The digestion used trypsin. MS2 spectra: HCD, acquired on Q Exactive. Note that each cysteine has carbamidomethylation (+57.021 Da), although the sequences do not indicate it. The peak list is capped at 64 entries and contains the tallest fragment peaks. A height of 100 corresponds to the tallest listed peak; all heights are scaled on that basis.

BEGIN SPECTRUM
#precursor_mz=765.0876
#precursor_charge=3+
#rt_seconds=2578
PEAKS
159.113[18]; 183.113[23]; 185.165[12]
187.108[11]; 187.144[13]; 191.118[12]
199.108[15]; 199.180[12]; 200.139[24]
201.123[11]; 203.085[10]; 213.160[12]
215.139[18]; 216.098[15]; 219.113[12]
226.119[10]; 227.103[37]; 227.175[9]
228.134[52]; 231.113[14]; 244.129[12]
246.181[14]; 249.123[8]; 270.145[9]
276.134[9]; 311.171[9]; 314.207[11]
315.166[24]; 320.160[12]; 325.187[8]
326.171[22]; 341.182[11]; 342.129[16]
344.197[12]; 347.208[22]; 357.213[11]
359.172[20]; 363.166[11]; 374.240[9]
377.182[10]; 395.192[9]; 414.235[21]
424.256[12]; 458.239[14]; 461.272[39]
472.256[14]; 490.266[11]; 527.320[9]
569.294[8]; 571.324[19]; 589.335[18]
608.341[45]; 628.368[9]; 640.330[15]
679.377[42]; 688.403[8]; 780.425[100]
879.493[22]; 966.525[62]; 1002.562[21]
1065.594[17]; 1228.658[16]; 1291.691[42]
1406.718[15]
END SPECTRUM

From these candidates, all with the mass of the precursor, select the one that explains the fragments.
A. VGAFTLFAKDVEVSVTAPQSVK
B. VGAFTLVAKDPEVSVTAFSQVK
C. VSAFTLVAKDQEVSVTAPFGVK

B, that is, VGAFTLVAKDPEVSVTAFSQVK. b and y ion matches: 4 for A, 16 for B and 2 for C.

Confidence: very strong
Labelled peaks:
m/z 780.425: y7
m/z 966.525: y9
m/z 228.134: b3
m/z 608.341: y5
m/z 679.377: y6
m/z 1291.691: y12
m/z 461.272: y4
m/z 227.103: int PE
m/z 200.139: a3
m/z 315.166: int AKD
m/z 183.113: int VT-H2O
m/z 879.493: y8
m/z 326.171: int PEV
m/z 414.235: int VAKD
m/z 1002.562: b10
m/z 571.324: b6-H2O
m/z 215.139: int TL
m/z 589.335: b6
m/z 159.113: int VS-CO
m/z 1065.594: y10
m/z 1228.658: b12
m/z 342.129: int DPE
m/z 199.108: int PE-CO
m/z 216.098: int SQ
m/z 1406.718: y13
m/z 246.181: y2
m/z 231.113: int FT-H2O
m/z 458.239: b5-H2O
m/z 187.144: int TL-CO
m/z 185.165: int LV-CO
m/z 191.118: int AF-CO
m/z 213.160: int LV
m/z 320.160: int AFT
m/z 244.129: int KD
m/z 219.113: int AF
m/z 357.213: y3-NH3
m/z 201.123: int VT
m/z 341.182: int KDP
m/z 363.166: int FSQ
m/z 187.108: int VS
m/z 314.207: int TLV
m/z 377.182: int GAFT
m/z 374.240: y3
m/z 276.134: int GAF
m/z 249.123: int FT
m/z 688.403: b7